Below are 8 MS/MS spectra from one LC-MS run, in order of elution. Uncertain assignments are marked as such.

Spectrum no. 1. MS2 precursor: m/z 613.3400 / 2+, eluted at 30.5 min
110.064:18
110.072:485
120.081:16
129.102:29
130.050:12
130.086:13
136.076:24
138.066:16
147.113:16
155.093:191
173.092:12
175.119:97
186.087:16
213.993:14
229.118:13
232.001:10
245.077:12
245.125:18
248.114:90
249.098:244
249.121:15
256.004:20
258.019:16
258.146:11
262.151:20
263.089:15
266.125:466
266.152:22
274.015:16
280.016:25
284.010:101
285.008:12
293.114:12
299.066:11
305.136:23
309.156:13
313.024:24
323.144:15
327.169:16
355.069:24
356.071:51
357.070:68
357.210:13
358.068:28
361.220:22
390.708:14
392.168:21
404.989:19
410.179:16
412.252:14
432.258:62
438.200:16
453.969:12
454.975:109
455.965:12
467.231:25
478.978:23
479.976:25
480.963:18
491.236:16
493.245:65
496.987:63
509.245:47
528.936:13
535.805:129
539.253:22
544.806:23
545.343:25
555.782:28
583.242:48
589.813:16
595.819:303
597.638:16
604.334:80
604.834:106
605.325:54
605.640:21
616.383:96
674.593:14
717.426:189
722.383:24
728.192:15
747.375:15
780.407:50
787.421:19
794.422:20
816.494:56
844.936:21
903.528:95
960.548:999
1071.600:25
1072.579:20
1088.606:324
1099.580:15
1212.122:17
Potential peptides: {"HQGSVTALAVSR": "90%"}
Mass error: +6.5 ppm | Bond coverage: 11 of 11
Matched peaks: 110.07 immonium H; 173.09 internal TA; 175.12 y_1; 186.09 internal QG; 245.13 y_2-NH3; 248.11 b_2-H2O; 249.10 b_2-NH3; 258.15 internal AVS; 262.15 y_2; 266.13 b_2; 305.14 b_3-H2O; 323.14 b_3; 357.21 internal TALA; 361.22 y_3; 392.17 b_4-H2O; 410.18 b_4; 432.26 y_4; 491.24 b_5-H2O; 509.25 b_5; 535.81 y_11-H2O++; 544.81 y_11++; 545.34 y_5; 604.33 p-H2O++; 604.83 p-H2O++ iso1; 616.38 y_6; 717.43 y_7; 794.42 b_8; 816.49 y_8; 903.53 y_9; 960.55 y_10; 1088.61 y_11

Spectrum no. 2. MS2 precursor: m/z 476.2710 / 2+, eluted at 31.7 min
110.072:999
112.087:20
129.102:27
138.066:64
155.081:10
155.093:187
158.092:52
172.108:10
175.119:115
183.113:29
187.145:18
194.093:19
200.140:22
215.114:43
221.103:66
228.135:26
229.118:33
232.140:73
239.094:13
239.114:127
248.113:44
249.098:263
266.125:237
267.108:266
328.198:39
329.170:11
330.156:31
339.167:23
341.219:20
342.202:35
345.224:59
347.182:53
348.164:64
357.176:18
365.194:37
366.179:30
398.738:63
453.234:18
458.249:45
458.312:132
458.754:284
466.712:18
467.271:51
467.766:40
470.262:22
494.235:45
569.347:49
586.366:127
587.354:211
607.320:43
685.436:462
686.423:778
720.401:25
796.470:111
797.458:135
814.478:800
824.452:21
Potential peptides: {"HQVQ(+0.98)LLGR": "95%"}
Mass error: -2.4 ppm | Bond coverage: 7 of 7
Matched peaks: 110.07 immonium H; 112.09 immonium R-NH3; 158.09 y_1-NH3; 175.12 y_1; 200.14 internal QV-CO; 215.11 y_2-NH3; 228.14 internal QV; 229.12 internal VQ(+0.98); 232.14 y_2; 248.11 b_2-H2O; 249.10 b_2-NH3; 266.13 b_2; 328.20 y_3-NH3; 342.20 internal VQ(+0.98)L; 345.22 y_3; 347.18 b_3-H2O; 348.16 b_3-NH3; 357.18 internal QVQ(+0.98); 365.19 b_3; 458.31 y_4; 467.27 p-H2O++; 470.26 internal QVQ(+0.98)L; 494.24 b_4; 587.35 y_5; 607.32 b_5; 686.42 y_6; 720.40 b_6; 797.46 y_7-NH3; 814.48 y_7

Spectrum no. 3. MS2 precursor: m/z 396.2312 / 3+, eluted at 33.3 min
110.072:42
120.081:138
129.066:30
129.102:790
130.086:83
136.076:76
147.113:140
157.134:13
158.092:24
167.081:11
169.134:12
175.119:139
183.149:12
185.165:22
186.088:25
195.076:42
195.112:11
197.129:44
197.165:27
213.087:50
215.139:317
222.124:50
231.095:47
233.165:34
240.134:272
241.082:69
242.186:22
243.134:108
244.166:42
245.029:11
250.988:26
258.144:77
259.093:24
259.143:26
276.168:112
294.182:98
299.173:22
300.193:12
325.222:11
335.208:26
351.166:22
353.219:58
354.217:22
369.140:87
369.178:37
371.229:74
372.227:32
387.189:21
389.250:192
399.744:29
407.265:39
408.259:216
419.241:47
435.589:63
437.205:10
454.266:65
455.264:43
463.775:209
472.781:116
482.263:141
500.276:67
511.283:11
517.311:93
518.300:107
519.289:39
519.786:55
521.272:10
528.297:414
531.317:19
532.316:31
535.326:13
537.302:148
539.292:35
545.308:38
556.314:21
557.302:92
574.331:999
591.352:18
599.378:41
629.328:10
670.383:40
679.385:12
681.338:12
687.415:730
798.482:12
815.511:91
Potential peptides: {"LEEKIGQLTR": "99%"}
Mass error: +0.0 ppm | Bond coverage: 9 of 9
Matched peaks: 158.09 y_1-NH3; 175.12 y_1; 186.09 internal GQ; 215.14 a_2; 240.13 internal EK-H2O; 241.08 internal EE-H2O; 242.19 internal KI; 243.13 b_2; 258.14 internal EK; 259.09 internal EE; 259.14 y_2-NH3; 276.17 y_2; 299.17 internal IGQ; 335.21 y_6-H2O++; 353.22 internal EKI-H2O; 369.18 internal EEK-H2O; 371.23 internal EKI; 372.23 y_3-NH3; 387.19 internal EEK; 389.25 y_3; 399.74 y_7-NH3++; 408.26 y_7++; 463.78 y_8-H2O++; 472.78 y_8++; 482.26 b_4-H2O; 500.28 b_4; 517.31 y_4; 528.30 y_9-H2O++; 537.30 y_9++; 556.31 y_5-H2O; 557.30 y_5-NH3; 574.33 y_5; 670.38 b_6; 687.42 y_6; 798.48 y_7-NH3; 815.51 y_7

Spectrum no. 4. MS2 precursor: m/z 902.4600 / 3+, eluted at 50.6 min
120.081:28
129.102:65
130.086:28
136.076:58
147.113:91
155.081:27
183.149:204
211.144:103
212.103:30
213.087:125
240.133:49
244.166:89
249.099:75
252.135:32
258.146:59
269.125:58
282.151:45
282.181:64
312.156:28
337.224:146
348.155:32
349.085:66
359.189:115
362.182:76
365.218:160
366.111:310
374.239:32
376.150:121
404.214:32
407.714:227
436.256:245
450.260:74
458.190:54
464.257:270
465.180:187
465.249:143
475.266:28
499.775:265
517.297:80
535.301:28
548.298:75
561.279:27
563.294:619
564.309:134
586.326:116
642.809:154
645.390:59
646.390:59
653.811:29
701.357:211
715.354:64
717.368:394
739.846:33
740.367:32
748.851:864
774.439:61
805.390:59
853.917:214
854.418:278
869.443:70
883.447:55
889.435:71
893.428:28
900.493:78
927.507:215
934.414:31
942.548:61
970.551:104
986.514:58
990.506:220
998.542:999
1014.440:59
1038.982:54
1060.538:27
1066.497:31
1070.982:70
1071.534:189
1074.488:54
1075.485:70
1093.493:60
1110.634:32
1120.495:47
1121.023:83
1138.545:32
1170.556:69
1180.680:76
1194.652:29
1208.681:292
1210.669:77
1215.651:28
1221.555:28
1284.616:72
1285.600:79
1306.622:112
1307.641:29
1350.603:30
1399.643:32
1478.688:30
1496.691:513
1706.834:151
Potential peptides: {"(+42.01)-GPGNPVPGPLAPLPDYMSEEKLQEK": "90%"}
Mass error: +6.0 ppm | Bond coverage: 15 of 24
Matched peaks: 129.10 y_1-H2O; 130.09 y_1-NH3; 136.08 immonium Y; 147.11 y_1; 252.14 internal PGP; 258.15 y_2-H2O; 269.13 internal PGN; 282.18 internal PLA; 365.22 internal PGPL; 376.15 internal PDY; 404.21 y_3; 436.26 internal PGPLA; 517.30 y_4; 561.28 y_9++; 642.81 y_10++; 645.39 y_5; 739.85 y_12-H2O++; 748.85 y_12++; 774.44 y_6; 805.39 y_13++; 853.92 y_14++; 854.42 y_14++ iso1; 869.44 y_24+++; 889.44 y_15++; 990.51 y_8; 1071.53 y_19++; 1284.62 y_10; 1399.64 y_11; 1478.69 y_12-H2O; 1496.69 y_12; 1706.83 y_14

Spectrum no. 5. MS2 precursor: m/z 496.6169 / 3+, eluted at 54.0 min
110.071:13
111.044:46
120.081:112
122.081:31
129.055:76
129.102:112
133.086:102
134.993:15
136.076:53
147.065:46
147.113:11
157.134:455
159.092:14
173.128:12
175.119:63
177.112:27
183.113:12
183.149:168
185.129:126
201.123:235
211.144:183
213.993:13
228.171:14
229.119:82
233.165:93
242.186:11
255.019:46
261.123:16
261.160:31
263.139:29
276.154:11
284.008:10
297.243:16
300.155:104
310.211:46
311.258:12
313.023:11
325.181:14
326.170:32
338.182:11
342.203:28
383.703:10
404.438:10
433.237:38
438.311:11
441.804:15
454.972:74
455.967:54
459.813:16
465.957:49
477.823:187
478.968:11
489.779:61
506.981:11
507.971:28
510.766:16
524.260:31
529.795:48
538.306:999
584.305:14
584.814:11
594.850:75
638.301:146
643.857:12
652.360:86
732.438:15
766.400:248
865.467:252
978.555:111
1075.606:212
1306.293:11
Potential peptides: {"ALDIPLVKNWYR": "99%"}
Mass error: -0.5 ppm | Bond coverage: 10 of 11
Matched peaks: 136.08 immonium Y; 157.13 a_2; 159.09 immonium W; 175.12 y_1; 183.15 internal IP-CO; 185.13 b_2; 201.12 internal LD-CO; 211.14 internal IP; 228.17 internal VK; 229.12 internal LD; 300.16 b_3; 310.21 internal PLV; 326.17 internal DIP; 338.18 y_2; 342.20 internal LDI; 383.70 y_5++; 433.24 y_6++; 438.31 internal PLVK; 489.78 y_7++; 524.26 y_3; 529.80 y_8-NH3++; 538.31 y_8++; 594.85 y_9++; 638.30 y_4; 652.36 y_10++; 766.40 y_5; 865.47 y_6; 978.56 y_7; 1075.61 y_8

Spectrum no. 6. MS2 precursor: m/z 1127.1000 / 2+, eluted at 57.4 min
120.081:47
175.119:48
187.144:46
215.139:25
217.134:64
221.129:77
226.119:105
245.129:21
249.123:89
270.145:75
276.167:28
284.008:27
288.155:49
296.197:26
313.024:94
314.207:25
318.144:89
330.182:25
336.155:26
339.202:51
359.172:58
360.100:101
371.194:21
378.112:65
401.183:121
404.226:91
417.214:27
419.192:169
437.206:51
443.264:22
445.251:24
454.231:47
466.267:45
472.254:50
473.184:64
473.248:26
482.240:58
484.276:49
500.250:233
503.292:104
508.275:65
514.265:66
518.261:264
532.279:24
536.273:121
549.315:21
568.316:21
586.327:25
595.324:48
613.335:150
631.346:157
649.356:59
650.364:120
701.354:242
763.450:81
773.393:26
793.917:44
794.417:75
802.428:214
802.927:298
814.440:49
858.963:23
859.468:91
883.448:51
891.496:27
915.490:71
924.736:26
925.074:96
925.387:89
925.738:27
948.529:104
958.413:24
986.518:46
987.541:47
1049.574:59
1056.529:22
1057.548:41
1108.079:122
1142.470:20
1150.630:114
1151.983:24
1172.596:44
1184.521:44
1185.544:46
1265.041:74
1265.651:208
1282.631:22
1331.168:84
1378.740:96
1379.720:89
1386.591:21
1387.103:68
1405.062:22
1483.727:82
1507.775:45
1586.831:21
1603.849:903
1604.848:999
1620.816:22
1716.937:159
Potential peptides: {"TFSTVLPQIDTTGQLFVQTR at M+1": "90%"}
Bond coverage: 17 of 19
Matched peaks: 120.08 immonium F; 175.12 y_1; 221.13 a_2; 226.12 internal PQ; 249.12 b_2; 270.15 internal STV-H2O; 276.17 y_2; 288.16 internal STV; 296.20 internal TVL-H2O; 314.21 internal TVL; 318.14 b_3-H2O; 336.16 b_3; 339.20 internal LPQ; 404.23 y_3; 419.19 b_4-H2O; 437.21 b_4; 454.23 internal PQID; 503.29 y_4; 508.28 a_5; 518.26 b_5-H2O; 536.27 b_5; 631.35 b_6-H2O; 649.36 b_6; 650.36 y_5; 763.45 y_6; 793.92 y_14-NH3++; 794.42 y_14-NH3++ iso1; 802.43 y_14++; 802.93 y_14++ iso1; 858.96 y_15++; 859.47 y_15++ iso1; 891.50 y_7; 948.53 y_8; 987.54 b_9; 1049.57 y_9; 1150.63 y_10; 1265.65 y_11; 1378.74 y_12; 1586.83 y_14-NH3; 1603.85 y_14; 1604.85 y_14 iso1; 1716.94 y_15

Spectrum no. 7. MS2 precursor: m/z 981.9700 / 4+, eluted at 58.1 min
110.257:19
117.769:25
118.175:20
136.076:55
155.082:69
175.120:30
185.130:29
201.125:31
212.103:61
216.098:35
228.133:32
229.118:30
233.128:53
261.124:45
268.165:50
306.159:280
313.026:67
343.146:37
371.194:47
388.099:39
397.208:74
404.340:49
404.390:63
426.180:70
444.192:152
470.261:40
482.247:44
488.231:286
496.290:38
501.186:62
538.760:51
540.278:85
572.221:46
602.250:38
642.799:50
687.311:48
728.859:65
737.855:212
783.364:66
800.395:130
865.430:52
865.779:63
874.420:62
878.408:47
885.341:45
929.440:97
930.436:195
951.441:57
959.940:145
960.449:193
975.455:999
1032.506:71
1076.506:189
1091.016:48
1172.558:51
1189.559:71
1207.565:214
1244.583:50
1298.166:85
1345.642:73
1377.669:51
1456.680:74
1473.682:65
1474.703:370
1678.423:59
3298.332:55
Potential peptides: {"QTQFGGLNTPYPGGLNTPYPGGMTPGLMTPGTGELDMR at M+1": "50%", "QTQFGGLNTPYPGGLN(+0.98)TPYPGGMTPGLMTPGTGELDMR": "10%"}
Matched peaks (first sequence): 136.08 immonium Y; 155.08 internal PG; 175.12 y_1; 201.13 internal LD-CO; 212.10 b_2-H2O; 216.10 internal NT; 228.13 internal LN; 229.12 internal LD; 233.13 internal PY-CO; 261.12 internal PY; 268.17 internal PGL; 306.16 y_2; 343.15 internal PGGM; 444.19 internal PGGMT; 488.23 y_9++; 538.76 y_10++; 540.28 internal PGGLNT; 602.25 b_6-NH3; 728.86 y_14-H2O++; 737.86 y_14++; 878.41 y_8; 929.44 b_9-H2O; 930.44 b_9-NH3; 975.46 y_9; 1076.51 y_10; 1189.56 b_11-H2O; 1207.57 b_11; 1244.58 y_24-H2O++; 1456.68 y_14-H2O; 1474.70 y_14

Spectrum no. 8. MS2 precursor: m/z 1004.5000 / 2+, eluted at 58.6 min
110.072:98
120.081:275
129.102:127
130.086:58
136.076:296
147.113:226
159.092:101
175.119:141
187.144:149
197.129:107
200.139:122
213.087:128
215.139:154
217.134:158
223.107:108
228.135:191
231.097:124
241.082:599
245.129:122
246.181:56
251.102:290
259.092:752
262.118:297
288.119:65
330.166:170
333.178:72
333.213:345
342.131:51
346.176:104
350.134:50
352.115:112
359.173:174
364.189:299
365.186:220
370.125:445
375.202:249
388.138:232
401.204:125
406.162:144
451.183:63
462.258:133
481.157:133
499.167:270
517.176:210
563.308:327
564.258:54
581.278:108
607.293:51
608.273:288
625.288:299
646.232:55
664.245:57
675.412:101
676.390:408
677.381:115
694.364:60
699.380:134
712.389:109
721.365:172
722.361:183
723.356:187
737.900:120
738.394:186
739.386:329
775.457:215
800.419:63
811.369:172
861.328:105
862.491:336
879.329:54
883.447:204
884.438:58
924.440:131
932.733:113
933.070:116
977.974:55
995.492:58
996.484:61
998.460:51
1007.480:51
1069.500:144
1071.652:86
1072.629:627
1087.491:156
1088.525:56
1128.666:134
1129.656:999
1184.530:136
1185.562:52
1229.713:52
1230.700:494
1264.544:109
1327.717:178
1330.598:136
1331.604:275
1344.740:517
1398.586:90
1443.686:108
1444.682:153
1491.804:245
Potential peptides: {"EEEEFNTGPLSVLTQ(+0.98)SVK": "90%"}
Mass error: +8.5 ppm | Bond coverage: 15 of 17
Matched peaks: 120.08 immonium F; 129.10 y_1-H2O; 130.09 y_1-NH3; 147.11 y_1; 187.14 internal LT-CO; 197.13 internal LT-H2O; 215.14 internal LT; 231.10 a_2; 241.08 b_2-H2O; 246.18 y_2; 259.09 b_2; 262.12 internal FN; 333.21 y_3; 370.13 b_3-H2O; 388.14 b_3; 406.16 internal EEF; 462.26 y_4; 499.17 b_4-H2O; 517.18 b_4; 563.31 y_5; 646.23 b_5-H2O; 664.25 b_5; 676.39 y_6; 737.90 y_14-NH3++; 775.46 y_7; 861.33 b_7-H2O; 862.49 y_8; 879.33 b_7; 995.49 p-H2O++; 1072.63 y_10; 1129.66 y_11; 1230.70 y_12; 1327.72 y_13-NH3; 1344.74 y_13; 1491.80 y_14

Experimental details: Sample from Homo sapiens. Digestion enzyme: trypsin. MS2 fragmentation method: HCD.